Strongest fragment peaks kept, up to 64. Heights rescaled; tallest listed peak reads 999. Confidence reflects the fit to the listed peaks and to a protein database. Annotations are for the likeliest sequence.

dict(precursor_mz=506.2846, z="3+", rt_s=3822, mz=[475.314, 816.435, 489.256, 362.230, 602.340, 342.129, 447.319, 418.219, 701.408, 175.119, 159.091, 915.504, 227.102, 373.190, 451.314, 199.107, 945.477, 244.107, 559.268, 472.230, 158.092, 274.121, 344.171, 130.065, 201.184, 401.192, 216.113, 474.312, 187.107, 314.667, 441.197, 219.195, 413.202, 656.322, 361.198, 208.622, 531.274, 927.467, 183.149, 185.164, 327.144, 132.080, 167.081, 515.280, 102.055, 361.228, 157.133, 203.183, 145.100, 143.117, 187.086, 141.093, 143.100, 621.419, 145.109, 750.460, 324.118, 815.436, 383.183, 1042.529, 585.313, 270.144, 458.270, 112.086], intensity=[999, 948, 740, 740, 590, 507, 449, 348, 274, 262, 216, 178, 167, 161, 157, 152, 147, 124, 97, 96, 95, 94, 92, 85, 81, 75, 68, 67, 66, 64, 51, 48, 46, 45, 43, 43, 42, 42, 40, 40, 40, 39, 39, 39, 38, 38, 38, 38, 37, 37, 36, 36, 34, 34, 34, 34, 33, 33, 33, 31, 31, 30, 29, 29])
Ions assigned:
  175.119 y1 +R
  361.198 y2 +W
  418.219 y3 +G
  489.256 y4 +A
  602.340 y5 +I
  945.477 y8 +EDV
  1042.529 y9 +P
  362.230 b1 +(+304.21)-G
  475.314 b2 +L
  701.408 b4 +PE
  816.435 b5 +D
  915.504 b6 +V
  158.092 y1-NH3
  344.171 y2-NH3
  401.192 y3-NH3
  472.230 y4-NH3
  585.313 y5-NH3
  927.467 y8-H2O
  447.319 a2
  199.107 internal-PE-CO
  216.113 internal-GW-CO
  227.102 internal-PE
  244.107 internal-GW
  324.118 internal-PED-H2O
  342.129 internal-PED
  441.197 internal-PEDV
  102.055 imm(E)
  112.086 imm(R-NH3)
  159.091 imm(W)
Peptide matches:
  (+304.21)-GLPEDVIAGWR (99%)
Modifications: an iTRAQ 8-plex tag on the N-terminus | Chemical formula: C62[13C]7H109N18[15N]O19 | Precursor mass error: -2.1 ppm | Intensity explained: 80% | Backbone bonds with an ion: 10 of 10 | Order taken from the database: none

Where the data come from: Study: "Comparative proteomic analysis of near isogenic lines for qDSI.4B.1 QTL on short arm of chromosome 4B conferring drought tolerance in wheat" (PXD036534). Source organism: Triticum aestivum. Flag leaf protein extracted in SDS buffer, chloroform/methanol precipitated, trypsin digested, reduced/alkylated (TCEP/MMTS), iTRAQ 8-plex labelled and pooled; high-pH C18 fractionation into 12 fractions; nanoLC C18 on Q Exactive HF, data-dependent MS/MS. Conditions of this sample: strain: near-isogenic line pair qDSI.4B.1-8; material: flag leaf; time: 7 days after anthesis; fraction: 8. Proteolysis was carried out with trypsin. Measured on Q Exactive HF.